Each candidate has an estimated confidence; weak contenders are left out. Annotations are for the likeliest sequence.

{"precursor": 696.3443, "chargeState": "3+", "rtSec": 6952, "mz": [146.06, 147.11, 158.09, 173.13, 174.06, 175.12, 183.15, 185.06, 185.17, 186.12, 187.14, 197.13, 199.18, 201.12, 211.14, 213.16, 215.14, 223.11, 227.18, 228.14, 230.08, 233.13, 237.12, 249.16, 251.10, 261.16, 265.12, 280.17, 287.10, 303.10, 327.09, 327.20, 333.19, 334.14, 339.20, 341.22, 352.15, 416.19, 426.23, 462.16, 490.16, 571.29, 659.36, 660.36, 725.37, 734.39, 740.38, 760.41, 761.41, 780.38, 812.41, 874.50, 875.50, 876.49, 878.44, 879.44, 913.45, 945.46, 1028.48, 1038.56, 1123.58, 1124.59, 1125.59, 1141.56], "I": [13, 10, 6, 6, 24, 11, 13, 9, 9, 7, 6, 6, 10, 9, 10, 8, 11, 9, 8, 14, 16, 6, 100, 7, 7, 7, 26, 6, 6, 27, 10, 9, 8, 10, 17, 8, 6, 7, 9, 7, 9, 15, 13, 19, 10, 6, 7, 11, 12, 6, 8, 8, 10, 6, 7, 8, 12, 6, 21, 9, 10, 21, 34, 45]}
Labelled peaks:
mz,ion
175.12,y1
725.37,y6
812.41,y7
913.45,y8
1028.48,y9
1141.56,y10
571.29,y10(2+)
734.39,y13(2+)
230.08,b2
287.10,b3
158.09,y1-NH3
327.09,b4-NH3
490.16,b5-NH3
327.20,int LNV
341.22,int ILN
Ranked matches:
1. DNGGYILNVLDTSGQDIHR | 99%
Calculated monoisotopic mass: 2086.0079 Da
Precursor error: +1.5 ppm
Share of listed intensity explained: 23%
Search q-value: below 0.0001
From protein: GTPase ERas (Eras, Q7TN89)
Location: 85-103
Order taken from the database: D1-N2, G4-I6, L7-V9, G14-H18

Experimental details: Species of origin: Mus musculus. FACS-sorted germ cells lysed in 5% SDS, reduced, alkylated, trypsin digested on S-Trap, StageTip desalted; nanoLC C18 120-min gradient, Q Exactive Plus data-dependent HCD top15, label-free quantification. Digested with trypsin. How were the spectra acquired? On Q Exactive Plus, using HCD.